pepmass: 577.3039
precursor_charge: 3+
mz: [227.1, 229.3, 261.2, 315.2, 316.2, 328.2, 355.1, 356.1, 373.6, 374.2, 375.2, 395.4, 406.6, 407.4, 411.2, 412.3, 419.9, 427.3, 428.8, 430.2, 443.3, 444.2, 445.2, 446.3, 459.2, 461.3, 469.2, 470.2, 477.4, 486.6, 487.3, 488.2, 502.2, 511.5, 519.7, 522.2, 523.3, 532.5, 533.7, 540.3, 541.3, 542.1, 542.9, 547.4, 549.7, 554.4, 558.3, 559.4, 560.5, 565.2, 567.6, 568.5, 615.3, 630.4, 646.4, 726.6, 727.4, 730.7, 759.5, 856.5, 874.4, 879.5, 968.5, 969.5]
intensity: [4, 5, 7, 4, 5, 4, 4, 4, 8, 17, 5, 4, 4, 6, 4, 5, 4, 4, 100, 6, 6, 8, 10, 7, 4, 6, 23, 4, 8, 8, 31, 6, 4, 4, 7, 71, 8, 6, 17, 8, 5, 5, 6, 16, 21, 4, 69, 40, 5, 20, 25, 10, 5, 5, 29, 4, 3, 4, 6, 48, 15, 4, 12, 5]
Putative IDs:
1. ENEKFPEPIVTPTTK: firm, 99%
PTMs: none | Molecular formula: C78H124N18O26 | Cleavages seen: 5 of 14 | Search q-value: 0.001 | Source protein: Phosphoribosylaminoimidazole-succinocarboxamide synthase (purC, Q8A004) | Location: 131-145 | Protein's organism: Bacteroides thetaiotaomicron | Precursor neutral mass: 1728.890 Da | Order not fixed by the main ion series: E1-K4, F5-E7, T11-K15
Assignments:
227.1 → b2-NH3+
355.1 → b3-H2O+
428.8 → y8++
477.4 → b8-H2O++
486.6 → b8++
542.9 → b9++
547.4 → y5+
615.3 → y11++
646.4 → y6+
759.5 → y7+
856.5 → y8+
874.4 → b7+
968.5 → y9-NH3+
969.5 → y9-NH3+ isotope

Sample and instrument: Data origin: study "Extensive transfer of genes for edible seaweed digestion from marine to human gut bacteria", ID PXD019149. The sample was sourced from Bacteroides thetaiotaomicron. Bacteroides thetaiotaomicron strain 3731 was grown on seaweed-derived carrageenan or galactose as the sole carbon source, in triplicate. Soluble, secreted and membrane proteomes were enriched and analysed by LC-MS/MS to find proteins used in seaweed polysaccharide degradation. Sample conditions: strain: 3731. The peptides come from proteins digested with trypsin. Analysis was carried out on LTQ Orbitrap Classic. Fragment tolerance: 0.5 m/z.